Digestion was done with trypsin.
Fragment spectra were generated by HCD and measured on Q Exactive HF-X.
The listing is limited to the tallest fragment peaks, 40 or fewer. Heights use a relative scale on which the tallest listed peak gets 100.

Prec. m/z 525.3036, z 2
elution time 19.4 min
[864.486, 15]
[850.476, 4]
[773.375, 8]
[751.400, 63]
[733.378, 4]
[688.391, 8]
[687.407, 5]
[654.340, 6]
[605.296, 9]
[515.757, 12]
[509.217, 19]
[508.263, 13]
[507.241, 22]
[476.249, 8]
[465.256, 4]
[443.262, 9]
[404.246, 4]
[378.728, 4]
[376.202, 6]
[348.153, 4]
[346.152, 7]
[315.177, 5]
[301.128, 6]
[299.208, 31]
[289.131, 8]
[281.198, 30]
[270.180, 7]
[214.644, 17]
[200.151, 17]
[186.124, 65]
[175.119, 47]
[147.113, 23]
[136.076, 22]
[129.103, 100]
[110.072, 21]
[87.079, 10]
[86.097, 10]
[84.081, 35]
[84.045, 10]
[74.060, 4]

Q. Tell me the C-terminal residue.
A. K, that is, lysine.

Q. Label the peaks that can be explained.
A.
147.11,y_1+ +K
404.25,y_3+ +KE
654.34,y_5+ +SY
751.40,y_6+ +P
376.20,y_6++
864.49,y_7+ +L
186.12,b_2+ +GK
299.21,b_3+ +L
129.10,y_1-H2O+
281.20,b_3-H2O+
378.73,b_7-H2O++
348.15,PSY internal
476.25,PSYK internal
605.30,PSYKE internal
84.05,imm(E-H2O)
84.08,imm(K-NH3)
86.10,imm(L/I)
136.08,imm(Y)

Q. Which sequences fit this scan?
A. GKLPSYKEK, 0.99

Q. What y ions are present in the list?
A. y1, y3, y5, y6 and y7.